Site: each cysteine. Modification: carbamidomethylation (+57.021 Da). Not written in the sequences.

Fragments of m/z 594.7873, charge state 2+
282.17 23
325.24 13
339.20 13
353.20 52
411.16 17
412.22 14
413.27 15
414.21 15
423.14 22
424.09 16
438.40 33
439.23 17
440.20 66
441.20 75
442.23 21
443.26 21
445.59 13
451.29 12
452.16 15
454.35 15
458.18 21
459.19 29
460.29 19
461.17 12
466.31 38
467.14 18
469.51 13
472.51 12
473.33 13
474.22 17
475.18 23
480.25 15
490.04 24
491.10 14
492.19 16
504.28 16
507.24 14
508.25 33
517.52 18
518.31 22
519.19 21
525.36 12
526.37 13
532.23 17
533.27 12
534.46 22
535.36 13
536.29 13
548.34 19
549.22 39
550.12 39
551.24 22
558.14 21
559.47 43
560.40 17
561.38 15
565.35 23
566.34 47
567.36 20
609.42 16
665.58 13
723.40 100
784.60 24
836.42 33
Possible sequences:
  (-17.03)-QVAAINEM(+15.99)SAR - very high
Elemental formula: C48H81N15O18S
Theoretical neutral mass: 1187.5605 Da
Matched intensity: 21%
Backbone bonds with an ion: 5 of 10
Order not fixed by the main ion series: Q1-A3, M8-R11
Peak annotations:
282.17 23 b3
325.24 13 a4
339.20 13 ?
353.20 52 b4
411.16 17 ?
412.22 14 ?
413.27 15 ?
414.21 15 ?
423.14 22 ?
424.09 16 ?
438.40 33 ?
439.23 17 ?
440.20 66 ?
441.20 75 ?
442.23 21 ?
443.26 21 ?
445.59 13 ?
451.29 12 ?
452.16 15 ?
454.35 15 y8^2
458.18 21 ?
459.19 29 ?
460.29 19 ?
461.17 12 ?
466.31 38 b5
467.14 18 ?
469.51 13 ?
472.51 12 ?
473.33 13 ?
474.22 17 ?
475.18 23 ?
480.25 15 y4
490.04 24 ?
491.10 14 ?
492.19 16 ?
504.28 16 ?
507.24 14 ?
508.25 33 ?
517.52 18 ?
518.31 22 ?
519.19 21 ?
525.36 12 ?
526.37 13 ?
532.23 17 ?
533.27 12 ?
534.46 22 ?
535.36 13 ?
536.29 13 ?
548.34 19 ?
549.22 39 ?
550.12 39 ?
551.24 22 ?
558.14 21 ?
559.47 43 ?
560.40 17 ?
561.38 15 ?
565.35 23 ?
566.34 47 ?
567.36 20 ?
609.42 16 y5
665.58 13 ?
723.40 100 y6
784.60 24 ?
836.42 33 y7

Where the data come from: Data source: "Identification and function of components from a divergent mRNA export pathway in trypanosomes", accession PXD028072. The sample originates from Trypanosoma cruzi Dm28c. Sample conditions: strain: Dm28c; genotype: wild type. Protease: trypsin. The measurements were made on LTQ Orbitrap XL ETD. MS2 resolution: low (0.5 m/z tolerance).